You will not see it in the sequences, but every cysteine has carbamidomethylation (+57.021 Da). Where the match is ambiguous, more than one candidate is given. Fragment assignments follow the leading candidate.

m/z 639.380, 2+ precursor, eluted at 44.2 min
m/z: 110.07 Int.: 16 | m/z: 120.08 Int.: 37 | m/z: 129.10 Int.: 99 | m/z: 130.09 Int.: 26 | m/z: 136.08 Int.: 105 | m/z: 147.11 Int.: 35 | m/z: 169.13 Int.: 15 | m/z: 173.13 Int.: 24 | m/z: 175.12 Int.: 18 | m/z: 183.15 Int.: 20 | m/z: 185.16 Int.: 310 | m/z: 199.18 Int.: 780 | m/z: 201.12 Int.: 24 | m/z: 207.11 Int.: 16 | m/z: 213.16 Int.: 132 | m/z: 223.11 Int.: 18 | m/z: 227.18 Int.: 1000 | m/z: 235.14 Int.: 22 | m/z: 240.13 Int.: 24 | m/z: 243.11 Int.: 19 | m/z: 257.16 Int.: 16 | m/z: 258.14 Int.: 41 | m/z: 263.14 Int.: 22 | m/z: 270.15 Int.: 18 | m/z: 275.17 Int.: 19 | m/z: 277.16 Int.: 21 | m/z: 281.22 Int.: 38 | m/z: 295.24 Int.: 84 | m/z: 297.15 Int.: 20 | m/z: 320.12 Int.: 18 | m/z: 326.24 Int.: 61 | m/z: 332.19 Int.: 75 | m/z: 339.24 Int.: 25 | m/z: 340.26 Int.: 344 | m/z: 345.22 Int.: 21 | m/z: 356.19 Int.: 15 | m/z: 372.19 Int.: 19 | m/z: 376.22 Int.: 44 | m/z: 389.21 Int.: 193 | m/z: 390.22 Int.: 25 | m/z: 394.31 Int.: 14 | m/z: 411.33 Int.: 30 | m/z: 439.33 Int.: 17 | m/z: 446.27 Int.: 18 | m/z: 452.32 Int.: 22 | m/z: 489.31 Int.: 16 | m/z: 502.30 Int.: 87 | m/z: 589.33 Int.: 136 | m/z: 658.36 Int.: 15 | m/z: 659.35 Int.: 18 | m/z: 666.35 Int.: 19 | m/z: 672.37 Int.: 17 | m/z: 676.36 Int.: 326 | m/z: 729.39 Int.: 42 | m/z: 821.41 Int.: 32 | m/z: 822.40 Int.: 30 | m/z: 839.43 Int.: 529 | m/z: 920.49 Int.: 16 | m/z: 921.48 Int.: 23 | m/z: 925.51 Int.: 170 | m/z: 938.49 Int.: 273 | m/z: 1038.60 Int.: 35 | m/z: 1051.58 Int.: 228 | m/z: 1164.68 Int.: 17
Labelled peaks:
- y1 +K, 147.11
- y2 +Q, 275.17
- y3 +G, 332.19
- y4 +G, 389.21
- y5 +L, 502.30
- y6 +S, 589.33
- y7 +S, 676.36
- y8 +Y, 839.43
- y9 +V, 938.49
- y10 +L, 1051.58
- b2 +LL, 227.18
- b3 +L, 340.26
- b4 +V, 439.33
- y1-H2O, 129.10
- y1-NH3, 130.09
- y2-H2O, 257.16
- y2-NH3, 258.14
- y4-NH3, 372.19
- y7-H2O, 658.36
- y8-H2O, 821.41
- y8-NH3, 822.40
- y9-H2O, 920.49
- a2, 199.18
- a4, 411.33
- int SL-CO, 173.13
- int LV-CO, 185.16
- int SL, 201.12
- int LV, 213.16
- int VY-CO, 235.14
- int GGQ, 243.11
- int VY, 263.14
- int LLV, 326.24
- int LGGQ, 356.19
- int LVY, 376.22
- int LLVY, 489.31
- imm. Y, 136.08
Hits:
#1 LLLVYSSLGGQK | 90%
PTMs: none; Chemical formula: C59H100N14O17; Theoretical neutral mass: 1276.7391 Da; Share of listed intensity explained: 86%; Backbone bonds with an ion: 10 of 11; Measured neutral mass: 1276.745 Da

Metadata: The sample was obtained from Homo sapiens. These are HCD spectra.